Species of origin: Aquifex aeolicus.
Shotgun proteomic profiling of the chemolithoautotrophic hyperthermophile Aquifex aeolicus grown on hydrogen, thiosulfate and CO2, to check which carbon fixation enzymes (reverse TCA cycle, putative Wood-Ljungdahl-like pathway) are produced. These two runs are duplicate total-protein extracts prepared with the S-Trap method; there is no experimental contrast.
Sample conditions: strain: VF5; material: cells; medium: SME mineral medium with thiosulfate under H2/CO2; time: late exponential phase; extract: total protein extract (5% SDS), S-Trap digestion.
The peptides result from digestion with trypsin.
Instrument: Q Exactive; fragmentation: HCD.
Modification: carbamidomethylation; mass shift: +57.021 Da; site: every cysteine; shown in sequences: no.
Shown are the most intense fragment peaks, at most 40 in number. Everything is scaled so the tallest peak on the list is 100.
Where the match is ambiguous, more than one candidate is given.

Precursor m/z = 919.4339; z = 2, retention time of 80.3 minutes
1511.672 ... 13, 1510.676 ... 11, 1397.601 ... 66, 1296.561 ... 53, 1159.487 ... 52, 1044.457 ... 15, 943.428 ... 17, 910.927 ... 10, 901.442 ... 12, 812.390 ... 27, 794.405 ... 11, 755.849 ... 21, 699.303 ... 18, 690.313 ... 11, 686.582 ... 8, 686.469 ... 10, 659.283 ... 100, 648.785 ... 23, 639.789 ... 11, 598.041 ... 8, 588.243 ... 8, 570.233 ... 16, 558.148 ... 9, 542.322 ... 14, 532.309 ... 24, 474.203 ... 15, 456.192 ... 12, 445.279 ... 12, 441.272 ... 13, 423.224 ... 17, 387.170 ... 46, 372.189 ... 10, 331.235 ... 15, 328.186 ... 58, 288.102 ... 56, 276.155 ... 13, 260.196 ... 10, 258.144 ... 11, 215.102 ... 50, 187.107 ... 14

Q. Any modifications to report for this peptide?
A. No.

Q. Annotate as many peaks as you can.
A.
276.16 y2 +EK
423.22 y3 +F
943.43 y8
1044.46 y9 +T
1159.49 y10 +D
1296.56 y11 +H
648.79 y11++
1397.60 y12 +T
699.30 y12++
1510.68 y13 +I
755.85 y13++
812.39 y14++ +I
215.10 b2 +DV
328.19 b3 +I
441.27 b4 +I
542.32 b5 +T
794.41 b7 +HD
258.14 y2-H2O
187.11 a2
910.93 parent-NH3++
1511.67 y13 M+1

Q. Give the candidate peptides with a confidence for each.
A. DVIITHDTGCTTTFEK (confidence 0.99)